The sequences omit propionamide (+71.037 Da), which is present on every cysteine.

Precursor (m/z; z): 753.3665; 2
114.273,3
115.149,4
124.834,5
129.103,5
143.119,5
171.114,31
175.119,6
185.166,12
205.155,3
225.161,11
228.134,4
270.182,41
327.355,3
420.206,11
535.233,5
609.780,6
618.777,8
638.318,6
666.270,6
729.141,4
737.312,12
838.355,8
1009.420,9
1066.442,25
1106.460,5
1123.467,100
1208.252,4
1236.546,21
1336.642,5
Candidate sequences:
- VAVIGGGNTAMDCAR | 99%
Calculated mass: 1504.7126 Da
Precursor mass error: +3.9 ppm
Backbone bonds with an ion: 11 of 14
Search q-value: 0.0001
Residues whose order the peaks leave open: V1-A2, G7-N8, C13-A14
Peaks accounted for: {"143.119": "a2", "171.114": "b2", "175.119": "y1", "228.134": "int IGG", "270.182": "b3", "420.206": "y3", "535.233": "y4", "618.777": "y12++", "666.270": "y5", "737.312": "y6", "838.355": "y7", "1009.420": "y9", "1066.442": "y10", "1123.467": "y11", "1236.546": "y12"}

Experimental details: The sample comes from Desulfofundulus sp. TPOSR. Conditions of this sample: strain: TPOSR (DSM 110707); genome: GCF_011393055.1; material: cells; treatment: lactate (20 mM) as electron donor; time: mid-exponential phase. For digestion, trypsin was used. Instrument and fragmentation method: Orbitrap Exploris 480, HCD.